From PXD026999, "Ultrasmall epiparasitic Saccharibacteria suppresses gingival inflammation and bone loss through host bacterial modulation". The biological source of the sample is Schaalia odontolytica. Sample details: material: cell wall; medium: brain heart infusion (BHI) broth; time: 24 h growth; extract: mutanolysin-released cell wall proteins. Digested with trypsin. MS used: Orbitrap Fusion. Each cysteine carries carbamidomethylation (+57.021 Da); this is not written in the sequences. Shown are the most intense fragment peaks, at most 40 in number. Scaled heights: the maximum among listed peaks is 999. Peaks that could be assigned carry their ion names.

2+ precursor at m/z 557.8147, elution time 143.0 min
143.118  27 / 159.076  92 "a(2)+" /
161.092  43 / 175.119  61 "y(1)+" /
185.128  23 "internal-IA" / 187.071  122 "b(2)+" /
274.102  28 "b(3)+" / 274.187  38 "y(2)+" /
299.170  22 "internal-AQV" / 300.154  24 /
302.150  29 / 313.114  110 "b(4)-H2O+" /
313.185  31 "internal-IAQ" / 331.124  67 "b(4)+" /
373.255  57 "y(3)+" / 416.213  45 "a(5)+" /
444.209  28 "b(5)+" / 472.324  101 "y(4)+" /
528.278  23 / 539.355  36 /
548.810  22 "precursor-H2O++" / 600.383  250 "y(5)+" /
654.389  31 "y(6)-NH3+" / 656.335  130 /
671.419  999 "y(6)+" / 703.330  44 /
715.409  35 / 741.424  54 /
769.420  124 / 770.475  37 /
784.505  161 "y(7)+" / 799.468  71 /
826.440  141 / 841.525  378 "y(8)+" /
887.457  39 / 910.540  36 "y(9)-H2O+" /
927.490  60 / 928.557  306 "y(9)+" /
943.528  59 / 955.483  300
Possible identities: {"DASGIAQVVVR": "firm, 99%"}
Calculated monoisotopic mass: 1113.6142 Da
Bonds covered: 9 of 10
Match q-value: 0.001
Protein match: Aspartate--tRNA(Asp/Asn) ligase (aspS, A0A2X0VFB9)
Position in protein: 58-68
Species: Schaalia odontolytica
Observed mass: 1113.615 Da
Residues the ladder does not order: D1-A2